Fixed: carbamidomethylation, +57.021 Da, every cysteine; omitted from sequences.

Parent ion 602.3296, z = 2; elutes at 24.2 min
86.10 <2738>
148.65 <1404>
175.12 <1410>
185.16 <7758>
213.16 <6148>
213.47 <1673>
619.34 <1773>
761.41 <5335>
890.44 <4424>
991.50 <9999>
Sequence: VLTEAAMQGKR
Confidence in the match: almost certain
Mods: none | Elemental formula: C50H90N16O16S | Monoisotopic mass: 1202.6441 Da | Precursor error: +0.4 ppm | Intensity explained: 93% | Protein: DNA-directed RNA polymerase subunit beta' (rpoC, A0AAJ5VCT3) | Measured neutral mass: 1202.645 Da | Order taken from the database: V1-L2, M7-K10
Peak assignments:
y9 991.50
a2 185.16
b2 213.16
y7 761.41
y8 890.44
imm. L/I 86.10
y5 619.34
y1 175.12

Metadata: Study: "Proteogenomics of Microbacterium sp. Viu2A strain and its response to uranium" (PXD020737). Sampled organism(s): Microbacterium sp. Experimental condition: strain: Viu2A. Protein cleavage by trypsin. Instrument for these spectra: Q Exactive HF.